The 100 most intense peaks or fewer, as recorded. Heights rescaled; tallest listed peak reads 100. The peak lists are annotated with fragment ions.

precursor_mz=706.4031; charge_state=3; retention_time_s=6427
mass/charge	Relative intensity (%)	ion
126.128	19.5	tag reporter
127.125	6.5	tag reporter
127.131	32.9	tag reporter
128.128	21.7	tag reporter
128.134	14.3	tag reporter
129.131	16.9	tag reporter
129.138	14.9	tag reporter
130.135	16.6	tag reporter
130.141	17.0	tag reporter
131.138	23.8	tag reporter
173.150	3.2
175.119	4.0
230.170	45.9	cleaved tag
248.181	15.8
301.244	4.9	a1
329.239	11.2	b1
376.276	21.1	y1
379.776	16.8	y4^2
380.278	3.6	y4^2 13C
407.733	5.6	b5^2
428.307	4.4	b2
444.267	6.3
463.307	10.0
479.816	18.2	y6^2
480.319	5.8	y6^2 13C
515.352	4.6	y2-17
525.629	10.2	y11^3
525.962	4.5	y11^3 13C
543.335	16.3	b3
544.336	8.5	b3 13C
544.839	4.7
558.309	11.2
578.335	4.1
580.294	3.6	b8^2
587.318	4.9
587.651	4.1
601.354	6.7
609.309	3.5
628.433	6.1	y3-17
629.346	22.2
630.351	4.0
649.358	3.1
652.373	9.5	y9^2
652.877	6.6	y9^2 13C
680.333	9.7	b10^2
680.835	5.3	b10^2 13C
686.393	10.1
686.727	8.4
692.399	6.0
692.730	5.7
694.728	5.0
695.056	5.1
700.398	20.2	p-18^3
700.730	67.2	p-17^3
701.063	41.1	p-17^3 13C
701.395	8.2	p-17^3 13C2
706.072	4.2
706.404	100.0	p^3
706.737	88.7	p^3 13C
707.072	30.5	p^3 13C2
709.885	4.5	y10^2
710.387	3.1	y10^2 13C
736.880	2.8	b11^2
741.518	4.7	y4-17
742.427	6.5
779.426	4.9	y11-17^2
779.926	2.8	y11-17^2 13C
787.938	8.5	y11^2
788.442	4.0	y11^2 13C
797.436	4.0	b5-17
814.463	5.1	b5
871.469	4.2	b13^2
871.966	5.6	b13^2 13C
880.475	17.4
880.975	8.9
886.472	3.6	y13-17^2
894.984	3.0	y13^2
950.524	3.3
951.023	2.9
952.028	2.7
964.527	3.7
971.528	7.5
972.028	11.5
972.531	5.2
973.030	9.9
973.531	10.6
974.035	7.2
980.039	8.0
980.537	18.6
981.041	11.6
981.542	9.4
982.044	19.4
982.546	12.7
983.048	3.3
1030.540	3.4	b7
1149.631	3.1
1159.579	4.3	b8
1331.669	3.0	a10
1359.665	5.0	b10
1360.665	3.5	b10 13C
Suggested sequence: (+229.16)-VVDRDSEEAEIIRK(+229.16)
Confidence: very high
Could also be: none found
PTMs: a TMT 6/10/11-plex tag on the N-terminus and a TMT 6/10/11-plex tag on K14
Theoretical neutral mass: 2116.1894 Da
Error: -0.9 ppm
Backbone bonds with an ion: 10 of 13
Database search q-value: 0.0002
Measured neutral mass: 2116.187 Da
Residues whose order the peaks leave open: S6-E7, A9-E10, I12-R13

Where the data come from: Sampled organism(s): Homo sapiens. The digest was prepared with trypsin. Acquisition: HCD on Q Exactive.